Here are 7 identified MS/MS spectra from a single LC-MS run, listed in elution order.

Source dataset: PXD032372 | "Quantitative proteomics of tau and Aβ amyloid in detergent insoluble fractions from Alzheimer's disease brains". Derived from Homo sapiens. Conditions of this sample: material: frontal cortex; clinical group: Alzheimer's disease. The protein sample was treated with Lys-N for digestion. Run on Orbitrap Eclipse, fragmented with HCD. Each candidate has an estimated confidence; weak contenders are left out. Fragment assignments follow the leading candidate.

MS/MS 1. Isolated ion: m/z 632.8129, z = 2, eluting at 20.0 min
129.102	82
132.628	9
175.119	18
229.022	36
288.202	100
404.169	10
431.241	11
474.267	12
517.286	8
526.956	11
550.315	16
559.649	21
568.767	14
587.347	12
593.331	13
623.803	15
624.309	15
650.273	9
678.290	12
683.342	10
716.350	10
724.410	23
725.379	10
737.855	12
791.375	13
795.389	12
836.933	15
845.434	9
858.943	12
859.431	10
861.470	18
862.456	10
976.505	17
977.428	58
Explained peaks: {"y1": 175.12, "y2": 288.20, "y4": 474.27, "y5": 587.35, "y6": 724.41, "y7": 861.47, "y7^2": 431.24, "y8": 976.51, "y9^2": 568.77, "b5": 678.29, "b6": 791.38, "b8": 977.43, "prec-H2O^2": 623.80, "prec-NH3^2": 624.31}
Best match: KC(+57.02)DHHIADLR
Confidence: confident

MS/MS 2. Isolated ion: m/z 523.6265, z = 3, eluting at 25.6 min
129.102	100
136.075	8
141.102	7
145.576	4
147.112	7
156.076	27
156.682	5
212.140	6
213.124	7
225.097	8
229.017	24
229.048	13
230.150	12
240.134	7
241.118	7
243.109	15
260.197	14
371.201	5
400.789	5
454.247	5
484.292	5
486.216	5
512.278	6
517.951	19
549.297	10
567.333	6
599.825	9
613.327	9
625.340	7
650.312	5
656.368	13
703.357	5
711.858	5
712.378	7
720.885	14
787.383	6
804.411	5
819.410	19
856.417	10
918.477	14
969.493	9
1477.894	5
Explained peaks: {"y1": 156.08, "y2": 243.11, "y3": 371.20, "y4": 484.29, "y5": 613.33, "y7": 856.42, "y8": 969.49, "y9^2": 549.30, "y10^2": 599.83, "y11^2": 656.37, "y12^2": 720.89, "y2-H2O": 225.10, "y12-NH3^2": 712.38, "b2-H2O": 240.13, "b2-NH3": 241.12, "a2": 230.15, "prec-NH3^3": 517.95, "internal LNEE": 486.22}
Best match: KEITKLNEELKSH
Confidence: confident

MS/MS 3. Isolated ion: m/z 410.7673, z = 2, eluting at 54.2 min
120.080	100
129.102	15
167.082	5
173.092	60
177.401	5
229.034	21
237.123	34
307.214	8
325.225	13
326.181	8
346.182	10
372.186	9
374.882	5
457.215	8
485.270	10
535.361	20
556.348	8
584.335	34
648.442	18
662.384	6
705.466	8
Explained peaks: {"y2": 173.09, "b3": 325.23, "b5": 535.36, "b6": 648.44, "b7": 705.47, "b3-H2O": 307.21}
Best match: KPVPLIGP
Confidence: confident

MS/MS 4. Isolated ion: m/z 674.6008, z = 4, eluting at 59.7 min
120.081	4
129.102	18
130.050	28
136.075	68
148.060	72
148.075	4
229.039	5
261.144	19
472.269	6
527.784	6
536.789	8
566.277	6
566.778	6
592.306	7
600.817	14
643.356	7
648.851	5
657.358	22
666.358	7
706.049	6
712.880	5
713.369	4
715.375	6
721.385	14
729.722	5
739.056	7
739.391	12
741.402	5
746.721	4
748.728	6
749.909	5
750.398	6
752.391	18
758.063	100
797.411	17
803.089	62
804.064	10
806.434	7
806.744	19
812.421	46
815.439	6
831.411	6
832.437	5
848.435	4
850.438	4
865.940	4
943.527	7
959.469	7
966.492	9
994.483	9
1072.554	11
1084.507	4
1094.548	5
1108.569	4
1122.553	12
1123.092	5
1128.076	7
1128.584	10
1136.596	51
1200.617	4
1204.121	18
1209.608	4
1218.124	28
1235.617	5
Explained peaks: {"y1": 148.06, "y2": 261.14, "y9": 1084.51, "y14^2": 812.42, "b7": 815.44, "b8": 943.53, "b8^2": 472.27, "b9": 1072.55, "b9^2": 536.79, "b10": 1200.62, "b10^2": 600.82, "b11^2": 657.36, "b12^2": 721.39, "b13^2": 749.91, "b14^2": 806.43, "b17^3": 666.36, "b18^3": 715.38, "b19^3": 739.06, "b20^2": 1136.60, "b20^3": 758.06, "b21^2": 1218.12, "y1-H2O": 130.05, "b7-H2O": 797.41, "b9-H2O^2": 527.78, "b10-NH3^2": 592.31, "b11-NH3^2": 648.85, "b12-NH3^2": 712.88, "b13-NH3^2": 741.40, "b20-NH3^2": 1128.08, "b21-NH3^2": 1209.61, "imm. F": 120.08, "imm. Y": 136.08, "b19^3 M+1": 739.39, "b20-NH3^2 M+1": 1128.58}
Best match: KLSRSNEKEQLQGLNDRFAGYIE
Confidence: confident

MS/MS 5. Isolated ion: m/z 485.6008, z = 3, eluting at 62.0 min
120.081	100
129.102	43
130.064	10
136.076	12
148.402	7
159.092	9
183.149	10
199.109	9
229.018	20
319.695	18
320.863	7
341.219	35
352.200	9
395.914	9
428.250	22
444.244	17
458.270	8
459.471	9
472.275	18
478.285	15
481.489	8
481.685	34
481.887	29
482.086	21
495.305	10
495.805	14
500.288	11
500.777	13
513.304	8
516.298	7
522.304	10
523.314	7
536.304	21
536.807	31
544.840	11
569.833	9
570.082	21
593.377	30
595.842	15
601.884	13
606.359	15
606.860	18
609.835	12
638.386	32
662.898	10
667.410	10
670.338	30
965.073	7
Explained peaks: {"y3": 341.22, "y4": 428.25, "y6": 638.39, "y6^2": 319.70, "b4": 444.24, "b6": 670.34, "y1-H2O": 129.10, "imm. F": 120.08}
Best match: KESVPEFPLSPPK
Confidence: probable

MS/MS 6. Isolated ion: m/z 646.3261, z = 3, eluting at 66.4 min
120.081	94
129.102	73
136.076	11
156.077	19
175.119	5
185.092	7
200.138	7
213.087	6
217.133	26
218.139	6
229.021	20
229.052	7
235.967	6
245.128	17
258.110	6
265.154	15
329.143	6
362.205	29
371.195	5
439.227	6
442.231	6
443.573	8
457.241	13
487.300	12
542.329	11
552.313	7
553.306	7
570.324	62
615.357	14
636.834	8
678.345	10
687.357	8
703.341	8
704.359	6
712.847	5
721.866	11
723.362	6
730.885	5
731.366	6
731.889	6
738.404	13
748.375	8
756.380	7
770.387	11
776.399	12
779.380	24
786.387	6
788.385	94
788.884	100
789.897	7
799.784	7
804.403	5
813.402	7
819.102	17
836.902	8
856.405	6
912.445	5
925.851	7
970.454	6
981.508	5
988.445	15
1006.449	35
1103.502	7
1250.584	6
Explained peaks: {"y2": 265.15, "y3": 362.21, "b2": 200.14, "b4": 457.24, "b5": 570.32, "b7": 738.40, "b12^2": 636.83, "b13^2": 687.36, "b14^2": 730.89, "b15^2": 788.39, "b16^2": 836.90, "b4-H2O": 439.23, "b5-H2O": 552.31, "b5-NH3": 553.31, "b13-H2O^2": 678.35, "b14-H2O^2": 721.87, "b15-H2O^2": 779.38, "a5": 542.33, "internal DP-CO": 185.09, "internal DP": 213.09, "internal PF-CO": 217.13, "internal PF": 245.13, "internal QE": 258.11, "internal AQE": 329.14, "internal QEL": 371.20, "internal AQEL": 442.23, "imm. F": 120.08, "internal PF-CO M+1": 218.14, "b15^2 M+1": 788.88}
Best match: KAQELPAKDFSGTSDPFV
Confidence: confident

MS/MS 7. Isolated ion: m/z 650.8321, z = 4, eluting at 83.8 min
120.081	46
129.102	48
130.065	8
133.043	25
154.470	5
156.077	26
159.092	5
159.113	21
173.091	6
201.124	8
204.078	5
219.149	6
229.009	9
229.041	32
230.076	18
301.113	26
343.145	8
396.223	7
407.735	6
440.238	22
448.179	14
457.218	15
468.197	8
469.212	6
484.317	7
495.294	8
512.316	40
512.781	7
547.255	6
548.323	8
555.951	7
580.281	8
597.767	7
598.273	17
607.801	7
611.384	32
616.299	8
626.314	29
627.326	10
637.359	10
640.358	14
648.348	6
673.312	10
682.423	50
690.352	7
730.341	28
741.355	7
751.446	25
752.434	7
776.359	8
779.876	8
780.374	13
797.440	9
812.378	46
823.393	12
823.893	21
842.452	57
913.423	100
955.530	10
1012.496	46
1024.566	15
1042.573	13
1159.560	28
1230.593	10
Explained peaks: {"y1": 156.08, "y4": 440.24, "y5": 626.31, "y7": 812.38, "y8": 913.42, "y8^2": 457.22, "y9": 1012.50, "y10": 1159.56, "y10^2": 580.28, "y11": 1230.59, "y12^2": 673.31, "y13^2": 730.34, "y14^2": 779.88, "y15^2": 823.39, "b5": 512.32, "b6": 611.38, "b7": 682.42, "b8": 842.45, "b9": 955.53, "b10": 1042.57, "b4-NH3": 396.22, "b5-NH3": 495.29, "b10-H2O": 1024.57, "b10-H2O^2": 512.78, "internal LS": 201.12, "internal ND": 230.08, "internal NDA": 301.11, "internal NDAF": 448.18, "imm. F": 120.08, "imm. C(cam)": 133.04, "imm. W": 159.09, "y14^2 M+1": 780.37, "y15^2 M+1": 823.89}
Best match: KGVQVVAC(+57.02)LSVNDAFVTGEWGRAH
Confidence: confident